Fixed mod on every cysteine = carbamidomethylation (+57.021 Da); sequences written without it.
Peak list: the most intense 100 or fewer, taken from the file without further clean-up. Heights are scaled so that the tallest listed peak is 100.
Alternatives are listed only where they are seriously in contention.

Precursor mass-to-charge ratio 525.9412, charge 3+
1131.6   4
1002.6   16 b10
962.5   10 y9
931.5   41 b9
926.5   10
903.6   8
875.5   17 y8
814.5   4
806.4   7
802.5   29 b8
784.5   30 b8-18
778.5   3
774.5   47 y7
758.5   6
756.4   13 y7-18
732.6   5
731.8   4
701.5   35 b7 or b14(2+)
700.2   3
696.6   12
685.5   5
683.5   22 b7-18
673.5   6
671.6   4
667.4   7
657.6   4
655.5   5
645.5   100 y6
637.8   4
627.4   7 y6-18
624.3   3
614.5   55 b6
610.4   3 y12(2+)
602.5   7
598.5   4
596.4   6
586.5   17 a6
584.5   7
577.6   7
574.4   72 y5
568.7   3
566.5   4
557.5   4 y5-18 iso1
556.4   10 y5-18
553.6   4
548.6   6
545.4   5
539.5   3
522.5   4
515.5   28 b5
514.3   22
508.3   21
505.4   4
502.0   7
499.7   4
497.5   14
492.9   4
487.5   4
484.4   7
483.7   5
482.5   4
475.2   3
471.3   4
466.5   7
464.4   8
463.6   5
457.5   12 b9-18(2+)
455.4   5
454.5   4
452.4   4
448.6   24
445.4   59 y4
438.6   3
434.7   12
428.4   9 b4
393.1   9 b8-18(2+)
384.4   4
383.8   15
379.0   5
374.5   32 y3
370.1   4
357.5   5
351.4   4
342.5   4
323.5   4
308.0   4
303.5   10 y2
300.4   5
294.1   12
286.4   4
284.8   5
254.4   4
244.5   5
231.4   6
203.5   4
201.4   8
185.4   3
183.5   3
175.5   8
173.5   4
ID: SRLASVSTEAEAAQR (high, 99%)
Chemical formula: C63H110N22O25
Monoisotopic mass: 1574.8012 Da
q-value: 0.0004
Residues whose order the peaks leave open: S1-L3, Q14-R15

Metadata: Sample origin: Pogona vitticeps. Enzyme: trypsin. The measurements were made on Orbitrap Fusion Lumos. Fragment masses are of low resolution, good to about 0.5 m/z.